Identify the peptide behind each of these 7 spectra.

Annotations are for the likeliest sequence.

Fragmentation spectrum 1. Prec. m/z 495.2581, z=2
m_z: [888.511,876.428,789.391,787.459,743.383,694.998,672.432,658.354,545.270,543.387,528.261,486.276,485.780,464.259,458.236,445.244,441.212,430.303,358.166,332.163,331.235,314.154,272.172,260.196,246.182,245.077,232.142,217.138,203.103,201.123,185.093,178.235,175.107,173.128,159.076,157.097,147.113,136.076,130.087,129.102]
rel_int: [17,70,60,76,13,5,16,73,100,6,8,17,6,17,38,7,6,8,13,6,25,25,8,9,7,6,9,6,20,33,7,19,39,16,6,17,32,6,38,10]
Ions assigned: 232.142: y2 | 458.236: y4 | 545.270: y5 | 658.354: y6 | 789.391: y7 | 876.428: y8 | 201.123: b2 | 332.163: b3 | 445.244: b4 | 441.212: y4-NH3 | 314.154: b3-H2O | 173.128: a2 | 157.097: SP-CO internal | 185.093: SP internal
Peptide call: LSMLSPEGR
How sure: 0.99
Theoretical neutral mass: 988.5012 Da
Matched intensity: 52%
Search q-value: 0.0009

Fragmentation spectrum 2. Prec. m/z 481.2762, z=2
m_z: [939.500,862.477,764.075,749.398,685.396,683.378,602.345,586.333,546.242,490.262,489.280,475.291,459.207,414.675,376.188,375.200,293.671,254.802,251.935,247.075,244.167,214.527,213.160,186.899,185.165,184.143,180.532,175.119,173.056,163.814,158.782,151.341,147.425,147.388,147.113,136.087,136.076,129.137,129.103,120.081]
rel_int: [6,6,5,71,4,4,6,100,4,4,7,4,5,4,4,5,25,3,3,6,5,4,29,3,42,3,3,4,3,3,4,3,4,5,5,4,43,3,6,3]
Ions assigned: 175.119: y1 | 376.188: y3 | 489.280: y4 | 586.333: y5 | 293.671: y5^2 | 749.398: y6 | 375.200: y6^2 | 862.477: y7 | 213.160: b2 | 683.378: b6-NH3 | 185.165: a2 | 136.076: Y immonium
Peptide call: VLYPLNSR
How sure: 0.99
Theoretical neutral mass: 960.5393 Da
Matched intensity: 75%
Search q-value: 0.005
From protein: Transferase CAF17 homolog, mitochondrial (LOC113498536, A0A7E5W185)

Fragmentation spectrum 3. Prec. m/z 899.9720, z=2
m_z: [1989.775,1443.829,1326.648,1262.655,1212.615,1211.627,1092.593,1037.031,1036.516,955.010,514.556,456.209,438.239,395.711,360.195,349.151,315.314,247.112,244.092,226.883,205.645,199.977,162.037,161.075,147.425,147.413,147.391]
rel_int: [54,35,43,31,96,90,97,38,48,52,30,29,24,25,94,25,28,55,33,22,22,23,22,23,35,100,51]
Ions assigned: 438.239: y3 | 1092.593: y9 | 1326.648: y11 | 247.112: b2 | 360.195: b3 | 1262.655: y11-CH4SO
Peptide call: VM(ox)LISM(ox)PTLETLYQK
How sure: 0.90
Theoretical neutral mass: 1797.9256 Da
Matched intensity: 28%
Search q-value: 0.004
From protein: Cell division cycle and apoptosis regulator protein 1-like (LOC113500549, A0A7E5W9M1)

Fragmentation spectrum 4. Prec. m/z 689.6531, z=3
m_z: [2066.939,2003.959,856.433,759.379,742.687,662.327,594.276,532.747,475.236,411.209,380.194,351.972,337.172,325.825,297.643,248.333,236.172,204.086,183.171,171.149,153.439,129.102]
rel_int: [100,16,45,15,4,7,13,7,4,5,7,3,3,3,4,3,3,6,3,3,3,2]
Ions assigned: 662.327: y5 | 759.379: y6 | 380.194: y6^2 | 856.433: y7 | 594.276: b5 | 297.643: b5^2 | 411.209: b7^2 | 475.236: b8^2 | 532.747: b9^2 | 2066.939: precursor
Peptide call: NRGEHINQDM(ox)PPPENFR
How sure: 0.90
Theoretical neutral mass: 2065.9388 Da
Matched intensity: 79%
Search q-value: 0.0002

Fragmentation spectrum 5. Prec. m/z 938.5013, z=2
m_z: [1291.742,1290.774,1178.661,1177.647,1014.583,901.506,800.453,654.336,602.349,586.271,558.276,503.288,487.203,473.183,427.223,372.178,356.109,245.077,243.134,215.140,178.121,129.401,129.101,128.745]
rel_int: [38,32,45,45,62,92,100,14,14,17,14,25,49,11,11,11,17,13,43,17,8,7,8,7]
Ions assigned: 503.288: y4 | 602.349: y5 | 800.453: y7 | 901.506: y8 | 1014.583: y9 | 1177.647: y10 | 243.134: b2 | 372.178: b3 | 487.203: b4 | 586.271: b5 | 129.101: y1-H2O | 215.140: a2 | 558.276: a5 | 245.077: ED internal
Peptide call: LEEDVLYLTPTVEQVK
How sure: 0.99
Theoretical neutral mass: 1874.9877 Da
Matched intensity: 73%
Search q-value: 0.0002
From protein: Cytochrome b-c1 complex subunit 7 (LOC113502006, A0A7E5WG99)

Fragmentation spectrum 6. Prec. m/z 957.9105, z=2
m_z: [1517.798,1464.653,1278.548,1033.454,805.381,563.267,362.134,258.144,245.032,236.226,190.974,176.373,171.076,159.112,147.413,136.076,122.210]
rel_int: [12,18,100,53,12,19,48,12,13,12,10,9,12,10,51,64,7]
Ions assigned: 563.267: y5 | 805.381: y7 | 1033.454: y9 | 1278.548: y11 | 1464.653: y13 | 258.144: y2-H2O | 362.134: b3-H2O | 136.076: Y immonium
Peptide call: ESYASVNMNNNQTGEEK
How sure: 0.90
Theoretical neutral mass: 1913.8061 Da
Matched intensity: 71%
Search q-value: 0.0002
From protein: RING-type E3 ubiquitin transferase (LOC113492038, A0A7E5VA05)

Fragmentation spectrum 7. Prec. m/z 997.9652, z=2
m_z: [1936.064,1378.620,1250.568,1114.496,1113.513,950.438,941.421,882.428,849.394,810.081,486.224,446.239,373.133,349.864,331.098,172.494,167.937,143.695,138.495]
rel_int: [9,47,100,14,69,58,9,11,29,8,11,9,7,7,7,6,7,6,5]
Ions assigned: 446.239: y4 | 849.394: y8 | 950.438: y9 | 1113.513: y10 | 1250.568: y11 | 1378.620: y12 | 941.421: y17^2 | 882.428: b8 | 486.224: b5-H2O
Peptide call: ISSESLQHYTGTNMSPSR
How sure: 0.90
Theoretical neutral mass: 1993.9164 Da
Matched intensity: 82%
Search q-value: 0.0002
From protein: Cytochrome b-c1 complex subunit 2, mitochondrial-like (LOC113496410, A0A7E5VSY1)

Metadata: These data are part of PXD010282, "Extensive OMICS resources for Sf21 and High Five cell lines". Organisms in this study: Spodoptera frugiperda and Trichoplusia ni. Peptides were produced with trypsin as the protease. Fragment m/z values are singly charged equivalents where a charge could be assigned, and as recorded otherwise.